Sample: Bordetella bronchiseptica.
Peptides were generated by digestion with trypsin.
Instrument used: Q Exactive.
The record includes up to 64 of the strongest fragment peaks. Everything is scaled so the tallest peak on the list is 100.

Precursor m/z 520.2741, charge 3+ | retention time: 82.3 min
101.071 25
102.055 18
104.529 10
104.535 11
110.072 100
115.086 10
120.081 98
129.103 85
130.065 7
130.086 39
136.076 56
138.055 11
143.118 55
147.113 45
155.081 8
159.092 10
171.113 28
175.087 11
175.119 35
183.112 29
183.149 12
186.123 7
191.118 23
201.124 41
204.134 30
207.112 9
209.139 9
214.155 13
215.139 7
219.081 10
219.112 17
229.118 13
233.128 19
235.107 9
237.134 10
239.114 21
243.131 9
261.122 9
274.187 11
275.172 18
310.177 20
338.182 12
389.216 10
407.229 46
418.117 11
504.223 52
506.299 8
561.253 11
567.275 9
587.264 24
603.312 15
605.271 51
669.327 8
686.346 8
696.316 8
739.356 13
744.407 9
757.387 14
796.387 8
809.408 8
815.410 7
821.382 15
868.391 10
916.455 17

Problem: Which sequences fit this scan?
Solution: RMTDTPITHVPYK [firm]

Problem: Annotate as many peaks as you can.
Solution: 147.113 y1; 310.177 y2; 407.229 y3; 506.299 y4; 744.407 y6; 504.223 b4; 605.271 b5; 815.410 b7; 916.455 b8; 129.103 y1-H2O; 130.086 y1-NH3; 389.216 y3-H2O; 587.264 b5-H2O; 338.182 THV internal; 110.072 imm H; 136.076 imm Y